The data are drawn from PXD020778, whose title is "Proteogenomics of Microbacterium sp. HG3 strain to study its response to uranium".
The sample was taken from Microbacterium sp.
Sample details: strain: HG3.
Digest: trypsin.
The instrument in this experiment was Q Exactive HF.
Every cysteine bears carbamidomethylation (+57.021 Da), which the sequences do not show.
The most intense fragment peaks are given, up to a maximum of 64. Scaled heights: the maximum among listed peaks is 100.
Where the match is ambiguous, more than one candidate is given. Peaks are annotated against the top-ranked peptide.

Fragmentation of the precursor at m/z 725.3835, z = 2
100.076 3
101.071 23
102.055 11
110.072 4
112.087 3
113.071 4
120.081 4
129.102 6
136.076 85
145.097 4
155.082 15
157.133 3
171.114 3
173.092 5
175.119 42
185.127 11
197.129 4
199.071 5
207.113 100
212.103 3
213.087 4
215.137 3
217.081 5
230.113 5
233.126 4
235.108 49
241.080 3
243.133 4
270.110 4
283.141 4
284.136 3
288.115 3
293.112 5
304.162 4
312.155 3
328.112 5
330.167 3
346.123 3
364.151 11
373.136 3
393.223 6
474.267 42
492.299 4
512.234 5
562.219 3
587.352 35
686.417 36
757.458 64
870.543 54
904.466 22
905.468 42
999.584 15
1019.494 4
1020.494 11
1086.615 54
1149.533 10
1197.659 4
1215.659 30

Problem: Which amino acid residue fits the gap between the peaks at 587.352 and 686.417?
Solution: Observed difference: 99.065. Matching residue: valine (V). Residue mass: 99.068.

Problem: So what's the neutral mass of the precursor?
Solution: The m/z less the proton mass (1.00728), all multiplied by 2, is 1448.752 Da.

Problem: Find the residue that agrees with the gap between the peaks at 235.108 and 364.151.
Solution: A difference of 129.043 is observed; it matches glutamate (E), residue mass 129.043.

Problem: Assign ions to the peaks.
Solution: imm E (102.055), imm R-NH3 (112.087), imm Y (136.076), LA-CO internal (157.133), AV internal (171.114), y1 (175.119), LA internal (185.127), ES-H2O internal (199.071), a2 (207.113), EL-CO internal (215.137), ES internal (217.081), b2 (235.108), EL internal (243.133), YE internal (293.112), y2 (304.162), SEL-H2O internal (312.155), ESE-H2O internal (328.112), SEL internal (330.167), ESE internal (346.123), b3 (364.151), y4 (474.267), b5-H2O (562.219), y5 (587.352), y6 (686.417), y7 (757.458), y8 (870.543), y9 (999.584), y10 (1086.615), y11-H2O (1197.659), y11 (1215.659)

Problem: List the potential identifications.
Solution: AYESELAVLGIER (prob. 0.99)

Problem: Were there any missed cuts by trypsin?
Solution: The peptide contains none.

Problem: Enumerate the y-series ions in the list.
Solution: y1, y2, y4, y5, y6, y7, y8, y9, y10 and y11.